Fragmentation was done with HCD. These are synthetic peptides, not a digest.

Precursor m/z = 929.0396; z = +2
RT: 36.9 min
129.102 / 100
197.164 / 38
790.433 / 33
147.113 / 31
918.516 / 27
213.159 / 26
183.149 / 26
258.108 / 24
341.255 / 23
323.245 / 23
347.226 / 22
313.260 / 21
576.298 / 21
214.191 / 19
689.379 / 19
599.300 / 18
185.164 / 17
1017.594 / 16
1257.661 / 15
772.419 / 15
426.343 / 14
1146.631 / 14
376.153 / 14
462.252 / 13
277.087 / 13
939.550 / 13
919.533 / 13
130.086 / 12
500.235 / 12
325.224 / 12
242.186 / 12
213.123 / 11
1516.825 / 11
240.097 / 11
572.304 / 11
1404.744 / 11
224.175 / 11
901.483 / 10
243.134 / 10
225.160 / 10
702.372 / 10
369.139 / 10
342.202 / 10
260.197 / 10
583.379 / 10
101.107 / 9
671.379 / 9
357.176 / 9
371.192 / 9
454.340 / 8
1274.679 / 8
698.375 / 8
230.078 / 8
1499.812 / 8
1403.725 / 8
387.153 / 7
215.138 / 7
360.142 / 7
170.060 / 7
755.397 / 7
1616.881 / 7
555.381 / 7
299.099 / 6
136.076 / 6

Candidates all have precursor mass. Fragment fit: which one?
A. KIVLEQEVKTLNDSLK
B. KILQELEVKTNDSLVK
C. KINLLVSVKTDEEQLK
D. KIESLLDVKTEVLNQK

A = KIVLEQEVKTLNDSLK. Matched b and y ion counts: 19 for A, 2 for B, 3 for C and 2 for D.

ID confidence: 0.99
Assigned peaks: 147.113 -> y1, 260.197 -> y2, 347.226 -> y3, 462.252 -> y4, 576.298 -> y5, 689.379 -> y6, 790.433 -> y7, 918.516 -> y8, 1017.594 -> y9, 1146.631 -> y10, 1274.679 -> y11, 1403.725 -> y12, 702.372 -> y12^2, 1516.825 -> y13, 242.186 -> b2, 341.255 -> b3, 454.340 -> b4, 583.379 -> b5, 939.550 -> b8, 129.102 -> y1-18, 130.086 -> y1-17, 671.379 -> y6-18, 772.419 -> y7-18, 901.483 -> y8-17, 1257.661 -> y11-17, 1499.812 -> y13-17, 224.175 -> b2-18, 225.160 -> b2-17, 323.245 -> b3-18, 101.107 -> a1, 214.191 -> a2, 313.260 -> a3, 426.343 -> a4, 185.164 -> internal-IV-28, 213.159 -> internal-IV, 215.138 -> internal-TL, 230.078 -> internal-ND, 240.097 -> internal-EQ-18, 243.134 -> internal-LE, 258.108 -> internal-EQ, 342.202 -> internal-VLE, 357.176 -> internal-QEV, 369.139 -> internal-EQE-18, 371.192 -> internal-LEQ, 387.153 -> internal-EQE, 500.235 -> internal-LEQE